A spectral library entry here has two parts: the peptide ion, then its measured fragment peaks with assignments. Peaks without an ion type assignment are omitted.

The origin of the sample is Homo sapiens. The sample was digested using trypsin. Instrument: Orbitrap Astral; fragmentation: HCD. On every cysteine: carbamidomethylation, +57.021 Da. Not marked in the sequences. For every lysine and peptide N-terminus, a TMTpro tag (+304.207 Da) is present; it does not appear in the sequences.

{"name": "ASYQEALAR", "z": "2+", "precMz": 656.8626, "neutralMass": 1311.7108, "peak_list": {"112.087": [0.095, "Imm-R-NH3"],"136.076": [0.117, "Imm-Y"],"157.108": [0.073, "y1-H2O"],"158.092": [0.185, "y1-NH3"],"175.119": [1.000, "y1"],"229.130": [0.223, "y2-NH3"],"246.156": [0.184, "y2"],"305.215": [0.211, "intact tag"],"329.147": [0.084, "internal QEA"],"348.256": [0.141, "a1"],"359.240": [0.082, "y3"],"376.251": [0.293, "b1"],"379.161": [0.082, "internal SYQ"],"430.276": [0.693, "y4"],"442.226": [0.256, "internal QEAL"],"463.283": [0.202, "b2"],"559.321": [0.087, "y5"],"626.347": [0.293, "b3"],"647.854": [0.065, "prec-H2O++"],"687.378": [0.063, "y6"],"754.408": [0.337, "b4"],"850.441": [0.102, "y7"],"883.447": [0.308, "b5"],"937.470": [0.336, "y8"],"954.486": [0.429, "b6"],"1067.572": [0.096, "b7"]}}
How sure: almost certain

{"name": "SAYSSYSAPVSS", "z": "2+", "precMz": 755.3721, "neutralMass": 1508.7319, "peak_list": {"136.075": [1.000, "Imm-Y"],"256.129": [0.225, "internal SAP"],"305.214": [0.255, "intact tag"],"389.205": [0.524, "y4"],"392.247": [0.161, "b1"],"463.288": [0.297, "b2"],"695.366": [0.278, "b4-H2O"],"772.414": [0.140, "a5"],"782.402": [0.318, "b5-H2O"],"800.412": [0.613, "b5"],"963.473": [0.532, "b6"],"1032.498": [0.372, "b7-H2O"],"1050.508": [0.878, "b7"],"1103.529": [0.188, "b8-H2O"],"1121.543": [0.367, "b8"]}}
How sure: almost certain

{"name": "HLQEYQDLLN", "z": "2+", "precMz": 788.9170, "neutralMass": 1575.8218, "peak_list": {"136.075": [0.259, "Imm-Y"],"229.118": [0.173, "y2-NH3"],"242.151": [0.053, "internal LQ"],"244.092": [0.234, "internal QD"],"246.146": [0.133, "y2"],"292.128": [0.096, "internal YQ"],"305.212": [0.082, "intact tag"],"357.175": [0.106, "internal QDL"],"371.191": [0.091, "internal LQE"],"403.161": [0.089, "internal QEY-H2O"],"407.156": [0.295, "internal YQD"],"414.278": [0.270, "a1"],"421.172": [0.067, "internal QEY"],"442.273": [0.931, "b1"],"479.261": [0.059, "b5-H2O++"],"479.752": [0.112, "b5-NH3++"],"488.264": [0.477, "b5++"],"527.359": [0.081, "a2"],"536.198": [0.087, "internal EYQD"],"552.294": [0.193, "b6++"],"555.356": [0.579, "b2"],"600.799": [0.198, "b7-H2O++"],"601.294": [0.317, "b7-NH3++"],"609.807": [1.000, "b7++"],"655.418": [0.063, "a3"],"666.351": [0.064, "b8++"],"683.417": [0.549, "b3"],"784.465": [0.107, "a4"],"812.460": [0.571, "b4"],"947.530": [0.064, "a5"],"975.517": [0.157, "b5"],"1218.604": [0.144, "b7"]}}
How sure: almost certain